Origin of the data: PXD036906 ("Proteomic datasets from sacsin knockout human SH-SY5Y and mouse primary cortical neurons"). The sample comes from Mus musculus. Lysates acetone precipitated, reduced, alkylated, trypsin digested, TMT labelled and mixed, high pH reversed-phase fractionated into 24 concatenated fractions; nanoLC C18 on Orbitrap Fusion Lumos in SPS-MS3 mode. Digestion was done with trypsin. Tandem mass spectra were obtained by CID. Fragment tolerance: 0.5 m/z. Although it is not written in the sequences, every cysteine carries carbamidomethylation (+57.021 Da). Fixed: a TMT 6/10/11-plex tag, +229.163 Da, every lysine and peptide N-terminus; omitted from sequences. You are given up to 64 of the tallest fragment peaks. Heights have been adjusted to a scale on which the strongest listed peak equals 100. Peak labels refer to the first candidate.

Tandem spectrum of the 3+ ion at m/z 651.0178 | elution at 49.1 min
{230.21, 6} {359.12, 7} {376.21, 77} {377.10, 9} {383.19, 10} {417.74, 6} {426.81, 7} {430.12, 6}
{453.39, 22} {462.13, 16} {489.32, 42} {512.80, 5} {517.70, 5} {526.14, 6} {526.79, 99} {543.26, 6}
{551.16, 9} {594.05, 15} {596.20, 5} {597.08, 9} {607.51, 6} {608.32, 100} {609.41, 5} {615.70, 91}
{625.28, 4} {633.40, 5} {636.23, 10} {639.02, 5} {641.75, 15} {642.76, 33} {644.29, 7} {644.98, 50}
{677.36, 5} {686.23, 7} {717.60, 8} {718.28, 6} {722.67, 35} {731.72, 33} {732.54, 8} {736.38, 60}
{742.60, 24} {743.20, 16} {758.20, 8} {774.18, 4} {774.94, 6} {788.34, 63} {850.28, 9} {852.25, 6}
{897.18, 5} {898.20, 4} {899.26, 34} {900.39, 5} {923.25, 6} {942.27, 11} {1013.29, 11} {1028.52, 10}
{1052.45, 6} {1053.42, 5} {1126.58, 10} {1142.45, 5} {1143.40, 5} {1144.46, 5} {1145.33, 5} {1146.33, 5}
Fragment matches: 608.32 (b9++), 526.79 (b8++), 376.21 (y1), 788.34 (b12++), 736.38 (y4), 644.98 (parent-H2O+++), 489.32 (y2), 899.26 (y5), 731.72 (b11++), 453.39 (b7-H2O++), 462.13 (b7++), 594.05 (y8++), 383.19 (b5++), 1028.52 (y6), 551.16 (y12+++ or b3), 377.10 (y1 iso1), 426.81 (b6++), 718.28 (y4-H2O), 417.74 (b6-H2O++), 1052.45 (b8), 517.70 (b8-H2O++), 900.39 (y5 iso1), 1053.42 (b8 iso1)
Proposed sequence: ALHVDSAEYSCLK - 0.99
Calculated monoisotopic mass: 1950.0286 Da
Mass error: +1.5 ppm
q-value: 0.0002
Precursor neutral mass: 1950.032 Da